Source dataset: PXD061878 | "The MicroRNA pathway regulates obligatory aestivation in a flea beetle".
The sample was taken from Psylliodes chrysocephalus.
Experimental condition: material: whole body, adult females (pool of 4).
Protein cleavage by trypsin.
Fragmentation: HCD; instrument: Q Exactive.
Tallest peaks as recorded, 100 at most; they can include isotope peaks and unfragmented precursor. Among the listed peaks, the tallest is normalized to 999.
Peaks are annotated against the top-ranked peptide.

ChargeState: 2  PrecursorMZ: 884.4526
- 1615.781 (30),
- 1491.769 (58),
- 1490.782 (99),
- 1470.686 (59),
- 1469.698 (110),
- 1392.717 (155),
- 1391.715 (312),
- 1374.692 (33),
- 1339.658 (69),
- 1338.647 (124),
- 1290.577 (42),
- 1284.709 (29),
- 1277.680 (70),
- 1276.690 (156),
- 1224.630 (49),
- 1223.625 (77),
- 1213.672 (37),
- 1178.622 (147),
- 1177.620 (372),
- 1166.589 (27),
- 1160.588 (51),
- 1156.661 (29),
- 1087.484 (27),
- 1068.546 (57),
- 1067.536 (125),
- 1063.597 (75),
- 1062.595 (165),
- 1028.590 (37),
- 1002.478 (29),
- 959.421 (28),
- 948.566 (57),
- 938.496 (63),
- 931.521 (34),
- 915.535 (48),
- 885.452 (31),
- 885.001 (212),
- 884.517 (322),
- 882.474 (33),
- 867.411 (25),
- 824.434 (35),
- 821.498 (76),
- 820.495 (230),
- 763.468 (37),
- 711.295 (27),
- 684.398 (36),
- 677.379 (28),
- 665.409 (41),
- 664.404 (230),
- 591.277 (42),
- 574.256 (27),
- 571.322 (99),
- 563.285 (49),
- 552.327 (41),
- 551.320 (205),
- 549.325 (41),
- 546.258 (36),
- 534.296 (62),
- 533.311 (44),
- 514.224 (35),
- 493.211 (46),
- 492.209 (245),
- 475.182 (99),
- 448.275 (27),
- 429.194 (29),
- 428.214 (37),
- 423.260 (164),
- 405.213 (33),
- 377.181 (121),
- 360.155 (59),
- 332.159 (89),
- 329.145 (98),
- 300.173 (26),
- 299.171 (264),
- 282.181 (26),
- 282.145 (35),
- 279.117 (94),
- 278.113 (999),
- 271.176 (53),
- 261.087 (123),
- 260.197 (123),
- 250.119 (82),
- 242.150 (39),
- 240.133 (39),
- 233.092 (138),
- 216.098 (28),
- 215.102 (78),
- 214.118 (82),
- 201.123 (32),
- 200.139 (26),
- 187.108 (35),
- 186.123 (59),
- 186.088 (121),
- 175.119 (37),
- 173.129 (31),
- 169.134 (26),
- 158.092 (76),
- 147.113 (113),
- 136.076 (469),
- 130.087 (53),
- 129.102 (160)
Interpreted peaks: 129.102 (y_1-H2O); 130.087 (y_1-NH3); 136.076 (imm(Y)); 147.113 (y_1); 158.092 (int(QG-CO)); 186.088 (int(QG)); 186.123 (int(NV-CO)); 187.108 (int(VD-CO)); 214.118 (int(NV)); 215.102 (int(VD)); 242.150 (int(IQ)); 250.119 (a_2); 260.197 (y_2); 261.087 (b_2-NH3); 278.113 (b_2); 279.117 (b_2 13C); 329.145 (int(NVD)); 360.155 (b_3-NH3); 377.181 (b_3); 405.213 (int(IQY)); 423.260 (y_3); 428.214 (int(NVDV)); 475.182 (b_4-NH3); 492.209 (b_4); 493.211 (b_4 13C); 533.311 (y_4-H2O); 534.296 (y_4-NH3); 551.320 (y_4); 552.327 (y_4 13C); 563.285 (a_5); 574.256 (b_5-NH3); 591.277 (b_5); 664.404 (y_5); 665.409 (y_5 13C); 763.468 (y_6); 820.495 (y_7); 821.498 (y_7 13C); 931.521 (y_8-NH3); 1062.595 (y_9); 1063.597 (y_9 13C); 1160.588 (y_10-NH3); 1177.620 (y_10); 1178.622 (y_10 13C); 1276.690 (y_11); 1374.692 (y_12-NH3); 1391.715 (y_12); 1392.717 (y_12 13C); 1490.782 (y_13)
Proposed peptide: YNVDVDNQGVIQYLK
Conf.: secure
Also possible: -
Molecular formula: C79H122N20O26; Calculated mass: 1766.8839 Da; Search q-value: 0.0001; Taxon: Psylliodes chrysocephalus; Measured neutral mass: 1766.891 Da; Order taken from the database: Y1-N2, N7-Q8